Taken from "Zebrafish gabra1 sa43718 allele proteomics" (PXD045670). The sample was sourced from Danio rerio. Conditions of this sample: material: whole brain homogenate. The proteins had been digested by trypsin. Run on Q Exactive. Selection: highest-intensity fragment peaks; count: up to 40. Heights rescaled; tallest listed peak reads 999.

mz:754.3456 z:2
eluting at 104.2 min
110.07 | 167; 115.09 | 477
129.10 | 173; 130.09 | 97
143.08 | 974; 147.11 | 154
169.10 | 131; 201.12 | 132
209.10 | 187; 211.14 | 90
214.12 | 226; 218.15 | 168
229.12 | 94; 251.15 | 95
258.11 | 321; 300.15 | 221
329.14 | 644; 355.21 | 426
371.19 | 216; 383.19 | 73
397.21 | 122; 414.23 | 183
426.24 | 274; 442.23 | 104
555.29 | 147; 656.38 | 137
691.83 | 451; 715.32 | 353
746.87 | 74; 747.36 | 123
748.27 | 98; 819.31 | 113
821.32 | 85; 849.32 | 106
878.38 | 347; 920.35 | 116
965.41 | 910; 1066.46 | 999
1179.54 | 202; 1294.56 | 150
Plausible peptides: {"AAADLTSYC(+57.02)EAHAK": "99%"}
Chemical formula: C63H98N18O23S; Theoretical neutral mass: 1506.6773 Da; Error: -0.4 ppm; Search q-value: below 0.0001; Taxon: Danio rerio; Measured neutral mass: 1506.677 Da
Peak identities: y1 147.11; y2 218.15; y3 355.21; y4 426.24; y5 555.29; y6 715.32; y7 878.38; y8 965.41; y9 1066.46; y10 1179.54; y11 1294.56; b2 143.08; b3 214.12; b4 329.14; b5 442.23; y1-H2O 129.10; y1-NH3 130.09; y2-NH3 201.12; a2 115.09; a5 414.23; int AH 209.10; int DL 229.12; int AAD 258.11; int ADL 300.15; int AADL 371.19; imm. H 110.07